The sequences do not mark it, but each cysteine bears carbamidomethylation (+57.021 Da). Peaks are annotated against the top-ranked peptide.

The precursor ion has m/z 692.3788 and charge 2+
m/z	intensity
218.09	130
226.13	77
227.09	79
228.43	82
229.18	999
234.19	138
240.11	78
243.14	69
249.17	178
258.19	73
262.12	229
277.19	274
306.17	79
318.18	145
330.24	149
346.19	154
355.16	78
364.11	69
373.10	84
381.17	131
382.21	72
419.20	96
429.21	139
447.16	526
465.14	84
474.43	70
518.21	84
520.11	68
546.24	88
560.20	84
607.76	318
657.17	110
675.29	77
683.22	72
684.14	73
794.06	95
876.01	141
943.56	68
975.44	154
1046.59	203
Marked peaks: 218.09 = y2; 560.20 = y6; 373.10 = y8^2+; 607.76 = y13^2+; 240.11 = a3
Peptide matches:
1. LGPAADDAISAAIAK - 0.90
PTMs: none; Elemental formula: C60H102N16O21; Theoretical neutral mass: 1382.7405 Da; Bonds covered: 4 of 14; Organism: Bacillus subtilis

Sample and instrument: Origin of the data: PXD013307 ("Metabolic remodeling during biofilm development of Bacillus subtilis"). This one is from Bacillus subtilis subsp. subtilis NCIB 3610 = ATCC 6051 = DSM 10. Conditions of this sample: strain: NCIB 3610; material: pellicle biofilm cells; time: 28 h. Proteolysis: trypsin. Fragmentation used: HCD. Fragment masses are of low resolution, good to about 0.5 m/z.